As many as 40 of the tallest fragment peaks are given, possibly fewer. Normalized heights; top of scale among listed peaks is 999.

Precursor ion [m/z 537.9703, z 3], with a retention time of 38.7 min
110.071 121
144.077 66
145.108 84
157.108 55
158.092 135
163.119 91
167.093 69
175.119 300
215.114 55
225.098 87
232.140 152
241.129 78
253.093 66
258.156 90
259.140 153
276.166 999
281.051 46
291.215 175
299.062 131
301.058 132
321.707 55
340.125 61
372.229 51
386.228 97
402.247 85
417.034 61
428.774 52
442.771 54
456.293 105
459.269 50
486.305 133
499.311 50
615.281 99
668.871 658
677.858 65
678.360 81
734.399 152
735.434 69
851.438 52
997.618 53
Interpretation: [iTRAQ4plex]-LIDREIISHDTR 0.99
Molecular formula: C66[13C]3H118N21[15N]O22 | Intensity explained: 68% | Bond coverage: 8 of 11 | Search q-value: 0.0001 | Source protein: NADH-cytochrome b5 reductase 3 (CYB5R3, P00387) | Protein positions: 47-58 | Measured neutral mass: 1610.889 Da | Residues whose order the peaks leave open: I2-D3, S8-D10
Peak identities:
y1: 175.119
y2: 276.166
y5: 615.281
y11(2+): 677.858
b3: 486.305
b4(2+): 321.707
b5(2+): 386.228
b6(2+): 442.771
b7: 997.618
b7(2+): 499.311
b10(2+): 668.871
y1-H2O: 157.108
y1-NH3: 158.092
y2-H2O: 258.156
y2-NH3: 259.140
internal SH: 225.098
internal HD: 253.093
internal SHD: 340.125
immonium H: 110.071
tag ion: 145.108
y11(2+) M+1: 678.360

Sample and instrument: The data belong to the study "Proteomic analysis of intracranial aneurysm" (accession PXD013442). organism=Homo sapiens. Sample details: material: brain vessel tissue; groups in itraq mix: control and three intracranial aneurysm subgroups (pooled). The digesting enzyme was trypsin. Instrument: LTQ Orbitrap (fragmentation by HCD).